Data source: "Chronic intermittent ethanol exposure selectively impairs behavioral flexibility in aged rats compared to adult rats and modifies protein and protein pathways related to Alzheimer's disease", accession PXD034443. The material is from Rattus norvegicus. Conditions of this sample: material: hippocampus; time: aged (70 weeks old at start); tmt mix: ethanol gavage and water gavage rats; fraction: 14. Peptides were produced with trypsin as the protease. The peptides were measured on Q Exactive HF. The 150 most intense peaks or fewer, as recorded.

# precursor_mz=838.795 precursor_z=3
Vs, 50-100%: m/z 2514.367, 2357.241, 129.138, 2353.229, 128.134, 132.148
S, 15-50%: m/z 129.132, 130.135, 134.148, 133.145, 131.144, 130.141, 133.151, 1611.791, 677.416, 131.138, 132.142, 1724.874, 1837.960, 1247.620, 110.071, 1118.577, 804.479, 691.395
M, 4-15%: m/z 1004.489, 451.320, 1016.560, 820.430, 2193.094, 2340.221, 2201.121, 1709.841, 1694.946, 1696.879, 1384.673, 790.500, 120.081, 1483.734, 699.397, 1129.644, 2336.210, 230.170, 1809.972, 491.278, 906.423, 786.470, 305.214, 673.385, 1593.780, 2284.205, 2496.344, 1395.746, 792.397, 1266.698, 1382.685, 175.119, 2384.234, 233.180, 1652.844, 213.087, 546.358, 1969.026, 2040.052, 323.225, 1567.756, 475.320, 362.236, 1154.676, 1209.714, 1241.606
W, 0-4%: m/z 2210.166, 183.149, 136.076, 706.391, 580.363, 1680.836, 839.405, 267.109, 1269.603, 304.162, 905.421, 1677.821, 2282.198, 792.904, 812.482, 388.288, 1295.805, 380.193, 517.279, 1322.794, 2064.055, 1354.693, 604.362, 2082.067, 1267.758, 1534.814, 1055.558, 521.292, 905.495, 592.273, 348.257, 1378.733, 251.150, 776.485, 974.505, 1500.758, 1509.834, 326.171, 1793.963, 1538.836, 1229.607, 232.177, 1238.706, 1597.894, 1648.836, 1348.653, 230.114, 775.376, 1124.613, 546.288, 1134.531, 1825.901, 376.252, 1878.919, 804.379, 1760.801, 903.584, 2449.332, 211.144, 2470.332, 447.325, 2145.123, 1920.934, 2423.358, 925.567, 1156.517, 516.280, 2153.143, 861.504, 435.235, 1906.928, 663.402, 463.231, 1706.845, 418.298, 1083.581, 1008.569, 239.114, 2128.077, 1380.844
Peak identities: nothing assigned
Best candidate: no peptide assigned
Neutral mass: 2513.363 Da